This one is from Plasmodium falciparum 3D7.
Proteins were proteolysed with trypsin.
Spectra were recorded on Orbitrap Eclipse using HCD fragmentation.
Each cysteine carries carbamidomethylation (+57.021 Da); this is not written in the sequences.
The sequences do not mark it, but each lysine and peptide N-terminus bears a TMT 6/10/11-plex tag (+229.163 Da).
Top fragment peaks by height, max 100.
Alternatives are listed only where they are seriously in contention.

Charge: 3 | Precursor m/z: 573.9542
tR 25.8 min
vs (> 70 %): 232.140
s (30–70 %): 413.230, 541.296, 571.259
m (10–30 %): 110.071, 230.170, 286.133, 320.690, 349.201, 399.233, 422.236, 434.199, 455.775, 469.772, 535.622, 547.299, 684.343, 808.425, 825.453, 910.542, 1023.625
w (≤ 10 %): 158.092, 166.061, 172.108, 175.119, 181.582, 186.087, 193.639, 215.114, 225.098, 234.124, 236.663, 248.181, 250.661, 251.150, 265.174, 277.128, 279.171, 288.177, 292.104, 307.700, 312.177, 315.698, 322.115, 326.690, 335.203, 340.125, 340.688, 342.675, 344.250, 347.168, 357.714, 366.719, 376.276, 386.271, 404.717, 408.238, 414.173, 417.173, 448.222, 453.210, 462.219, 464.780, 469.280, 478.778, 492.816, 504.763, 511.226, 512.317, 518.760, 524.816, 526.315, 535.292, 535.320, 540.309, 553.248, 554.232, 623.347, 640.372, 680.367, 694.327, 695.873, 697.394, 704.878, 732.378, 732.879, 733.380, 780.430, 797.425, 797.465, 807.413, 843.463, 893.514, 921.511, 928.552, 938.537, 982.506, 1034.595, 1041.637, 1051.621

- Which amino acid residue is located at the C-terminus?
  That is arginine (R).

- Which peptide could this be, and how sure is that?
  RNGT(+79.97)GQIIHSDGR
Conf.: confident

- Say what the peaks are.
  175.119 = y1 +R, 232.140 = y2 +G, 347.168 = y3 +D, 434.199 = y4 +S, 571.259 = y5 +H, 286.133 = y5^2, 684.343 = y6 +I, 342.675 = y6^2, 797.425 = y7 +I, 982.506 = y9 +GQ, 386.271 = b1 +R, 193.639 = b1^2, 250.661 = b2^2 +N, 279.171 = b3^2 +G, 462.219 = b6^2 +T(+79.97)GQ, 518.760 = b7^2 +I, 158.092 = y1-NH3, 215.114 = y2-NH3, 417.173 = y4-NH3, 553.248 = y5-H2O, 554.232 = y5-NH3, 277.128 = y5-H2O^2, 540.309 = b3-NH3, 640.372 = b4-H3PO4, 320.690 = b4-H3PO4^2, 697.394 = b5-H3PO4, 349.201 = b5-H3PO4^2, 825.453 = b6-H3PO4, 413.230 = b6-H3PO4^2, 453.210 = b6-H2O^2, 938.537 = b7-H3PO4, 469.772 = b7-H3PO4^2, 1051.621 = b8-H3PO4, 526.315 = b8-H3PO4^2, 695.873 = b11-H3PO4^2, 541.296 = parent-H3PO4^3, 186.087 = int GQ, 225.098 = int HS, 251.150 = int IH, 322.115 = int HSD-H2O, 340.125 = int HSD, 110.071 = imm H, 230.170 = whole tag

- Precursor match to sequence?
  Calculated m/z: 573.9545; error: -0.5 ppm.

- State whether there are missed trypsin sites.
  Missed cleavage count: 1; located after R1.